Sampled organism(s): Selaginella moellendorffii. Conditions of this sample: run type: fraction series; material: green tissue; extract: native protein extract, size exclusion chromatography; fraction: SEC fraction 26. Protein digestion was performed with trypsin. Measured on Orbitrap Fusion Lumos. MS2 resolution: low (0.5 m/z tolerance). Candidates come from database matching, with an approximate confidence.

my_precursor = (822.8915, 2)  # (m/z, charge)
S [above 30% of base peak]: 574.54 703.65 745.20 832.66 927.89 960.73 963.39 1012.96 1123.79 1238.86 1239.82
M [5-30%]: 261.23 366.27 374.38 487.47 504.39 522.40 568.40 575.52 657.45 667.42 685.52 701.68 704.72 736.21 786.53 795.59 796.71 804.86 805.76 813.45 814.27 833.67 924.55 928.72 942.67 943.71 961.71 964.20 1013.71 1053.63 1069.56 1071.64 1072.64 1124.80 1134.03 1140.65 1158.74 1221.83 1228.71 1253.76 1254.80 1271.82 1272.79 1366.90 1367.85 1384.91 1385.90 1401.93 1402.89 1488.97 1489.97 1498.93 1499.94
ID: GVSYDYQEESLLNK - high
Modified residues: none | Chemical formula: C72H109N17O27 | Monoisotopic mass: 1643.7679 Da | Precursor mass error: +0.3 ppm | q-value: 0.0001 | Residues whose order the peaks leave open: G1-V2
Interpreted peaks:
ion	m/z
y12++	745.20
y10	1238.86
y9	1123.79
y8	960.73
y5	574.54
y7	832.66
y6	703.65
y10 iso1	1239.82
y9 iso1	1124.80
b12	1384.91
y11++	701.68
parent-H2O++	814.27
b9	1071.64
y12	1488.97
y12-H2O++	736.21
b8 or y8-H2O	942.67
b11	1271.82
y3	374.38
y8 iso1	961.71
y11	1401.93
y4	487.47
b6	685.52
b12 iso1	1385.90
b7-H2O	795.59
b11-H2O	1253.76
b12-H2O	1366.90
b10	1158.74
b13	1498.93
y7 iso1	833.67
b9-H2O	1053.63
b5	522.40
y12 iso1	1489.97
b13 iso1	1499.94
y11 iso1	1402.89
b6-H2O	667.42
y6 iso1	704.72
b9 iso1	1072.64
b11 iso1	1272.79
y5 iso1	575.52
a6	657.45
b10-H2O	1140.65
b5-H2O	504.39
b8-H2O	924.55
y10-NH3	1221.83